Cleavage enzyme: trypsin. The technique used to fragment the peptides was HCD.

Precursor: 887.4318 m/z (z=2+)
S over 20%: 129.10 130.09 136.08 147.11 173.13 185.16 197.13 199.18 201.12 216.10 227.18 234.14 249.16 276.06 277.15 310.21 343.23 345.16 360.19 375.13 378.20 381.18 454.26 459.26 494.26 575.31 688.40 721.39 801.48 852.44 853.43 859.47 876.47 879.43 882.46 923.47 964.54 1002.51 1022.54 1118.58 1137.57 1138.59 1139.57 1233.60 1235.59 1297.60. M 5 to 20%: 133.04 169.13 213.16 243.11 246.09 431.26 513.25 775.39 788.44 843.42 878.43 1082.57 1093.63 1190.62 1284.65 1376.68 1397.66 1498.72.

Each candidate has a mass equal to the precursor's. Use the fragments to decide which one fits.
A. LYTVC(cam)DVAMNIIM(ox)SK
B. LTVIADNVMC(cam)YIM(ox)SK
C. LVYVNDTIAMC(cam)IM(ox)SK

(A)

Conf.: 0.99
Ion assignments: {"129.10": "y1-H2O", "130.09": "y1-NH3", "133.04": "C(cam) immonium", "136.08": "Y immonium", "147.11": "y1", "173.13": "internal TV-CO", "199.18": "internal II-CO", "201.12": "internal TV", "227.18": "internal II", "234.14": "y2", "246.09": "internal MN", "249.16": "a2", "276.06": "internal C(cam)D", "277.15": "b2", "360.19": "b3-H2O", "375.13": "internal VC(cam)D", "378.20": "b3", "381.18": "y3", "459.26": "b4-H2O", "494.26": "y4", "721.39": "y6", "788.44": "y7-CH4SO", "852.44": "y7", "859.47": "y8-CH4SO", "878.43": "parent-H2O²⁺", "923.47": "y8", "1022.54": "y9", "1137.57": "y10", "1233.60": "y11-CH4SO", "1297.60": "y11"}